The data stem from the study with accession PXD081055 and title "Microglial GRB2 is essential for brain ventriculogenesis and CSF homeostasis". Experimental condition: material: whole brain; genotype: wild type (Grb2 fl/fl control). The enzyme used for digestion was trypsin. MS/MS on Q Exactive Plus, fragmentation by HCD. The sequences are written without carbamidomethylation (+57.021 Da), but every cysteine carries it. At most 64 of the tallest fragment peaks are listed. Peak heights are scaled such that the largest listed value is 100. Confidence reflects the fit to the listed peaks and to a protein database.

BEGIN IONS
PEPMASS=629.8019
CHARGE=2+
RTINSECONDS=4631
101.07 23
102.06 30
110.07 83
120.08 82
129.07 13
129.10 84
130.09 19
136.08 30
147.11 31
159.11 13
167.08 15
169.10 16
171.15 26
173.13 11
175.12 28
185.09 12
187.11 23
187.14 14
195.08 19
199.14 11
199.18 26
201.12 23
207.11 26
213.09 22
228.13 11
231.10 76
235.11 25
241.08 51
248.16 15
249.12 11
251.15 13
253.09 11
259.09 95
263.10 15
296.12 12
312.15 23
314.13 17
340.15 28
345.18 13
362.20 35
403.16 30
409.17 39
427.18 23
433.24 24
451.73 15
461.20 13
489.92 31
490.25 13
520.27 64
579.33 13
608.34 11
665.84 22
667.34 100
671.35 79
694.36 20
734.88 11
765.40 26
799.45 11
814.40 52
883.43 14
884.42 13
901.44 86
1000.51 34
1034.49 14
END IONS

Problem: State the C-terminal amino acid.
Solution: Lysine, K.

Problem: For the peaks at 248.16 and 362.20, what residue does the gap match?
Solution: A residue mass of 114.04, that of asparagine (N), matches the observed gap of 114.04.

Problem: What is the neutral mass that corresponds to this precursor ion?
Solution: The neutral mass is 1257.589 Da, from (m/z − 1.00728) × 2.

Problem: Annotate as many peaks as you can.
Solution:
mz,ion
147.11,y1
248.16,y2
362.20,y3
433.24,y4
520.27,y5
667.34,y6
814.40,y7
901.44,y8
1000.51,y9
259.09,b2
129.10,y1-18
130.09,y1-17
345.18,y3-17
883.43,y8-18
884.42,y8-17
241.08,b2-18
340.15,b3-18
427.18,b4-18
102.06,a1
231.10,a2
159.11,int VS-28
169.10,int VS-18
187.11,int VS
207.11,int SF-28
235.11,int SF
120.08,F immonium

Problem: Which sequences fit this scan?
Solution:
#1 EEVSFFSANTK (high)

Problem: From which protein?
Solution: Inactive phospholipase C-like protein 2 (Plcl2, Q8K394), residues 736 to 746.